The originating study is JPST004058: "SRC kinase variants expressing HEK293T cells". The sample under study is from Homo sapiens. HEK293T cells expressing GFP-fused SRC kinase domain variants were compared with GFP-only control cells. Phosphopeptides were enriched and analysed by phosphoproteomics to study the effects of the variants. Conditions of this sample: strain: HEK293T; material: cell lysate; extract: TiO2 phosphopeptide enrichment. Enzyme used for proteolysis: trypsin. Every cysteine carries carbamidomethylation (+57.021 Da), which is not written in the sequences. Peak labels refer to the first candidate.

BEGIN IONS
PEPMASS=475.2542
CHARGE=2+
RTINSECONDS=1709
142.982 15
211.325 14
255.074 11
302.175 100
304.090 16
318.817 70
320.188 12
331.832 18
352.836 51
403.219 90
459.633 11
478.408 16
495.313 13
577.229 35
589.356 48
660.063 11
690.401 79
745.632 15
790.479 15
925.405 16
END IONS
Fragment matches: b5 (577.229), y5 (589.356), y6 (690.401)
Putative IDs:
1) CVTSELLK 90%
Mods: only the fixed ones
Chemical formula: C40H72N10O14S
Theoretical neutral mass: 948.4950 Da
Precursor mass error: -1.2 ppm
Intensity explained: 25%
Bonds covered: 3 of 7
Protein's organism: Homo sapiens
Measured neutral mass: 948.494 Da